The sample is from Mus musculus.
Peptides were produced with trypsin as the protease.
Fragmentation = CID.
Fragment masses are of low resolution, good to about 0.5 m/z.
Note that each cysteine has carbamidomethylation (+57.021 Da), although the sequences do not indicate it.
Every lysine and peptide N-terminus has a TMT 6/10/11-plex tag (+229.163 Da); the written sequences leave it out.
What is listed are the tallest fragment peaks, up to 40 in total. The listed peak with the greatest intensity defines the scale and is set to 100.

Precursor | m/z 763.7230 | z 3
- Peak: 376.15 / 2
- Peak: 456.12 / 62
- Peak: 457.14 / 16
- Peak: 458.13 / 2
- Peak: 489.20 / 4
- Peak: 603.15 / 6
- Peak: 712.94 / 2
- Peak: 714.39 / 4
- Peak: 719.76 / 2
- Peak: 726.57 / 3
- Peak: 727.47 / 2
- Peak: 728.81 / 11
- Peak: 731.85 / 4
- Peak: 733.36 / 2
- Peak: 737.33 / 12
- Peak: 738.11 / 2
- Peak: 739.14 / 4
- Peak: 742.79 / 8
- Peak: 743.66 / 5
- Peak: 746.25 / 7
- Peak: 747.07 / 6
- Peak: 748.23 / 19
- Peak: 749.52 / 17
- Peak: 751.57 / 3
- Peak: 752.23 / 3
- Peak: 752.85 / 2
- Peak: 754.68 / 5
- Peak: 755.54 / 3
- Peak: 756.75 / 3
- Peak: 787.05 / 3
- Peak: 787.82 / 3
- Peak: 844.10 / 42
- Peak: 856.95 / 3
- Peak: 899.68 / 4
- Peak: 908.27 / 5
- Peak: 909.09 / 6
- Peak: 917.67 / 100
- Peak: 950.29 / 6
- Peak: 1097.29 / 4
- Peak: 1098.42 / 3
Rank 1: SASSTSSLFSSSSQLFPPSR
Confidence in the match: 0.90
Could also be: none close
PTMs: only the fixed ones; Calculated mass: 2288.1487 Da; Intensity explained: 59%; Backbone bonds with an ion: 4 of 19; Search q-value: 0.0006; Protein match: Pumilio homolog 2 (Pum2, Q80U58); Residues: 675-694; Protein's organism: Mus musculus; Neutral mass: 2288.147 Da; Stretches of unproven order: S1-L8, S10-L15, P17-R20
Matched peaks: 456.12 (y4), 603.15 (y5), 950.29 (b8), 1097.29 (b9), 917.67 (b16++), 844.10 (b15++ or y7), 457.14 (y4 isotope), 1098.42 (b9 isotope)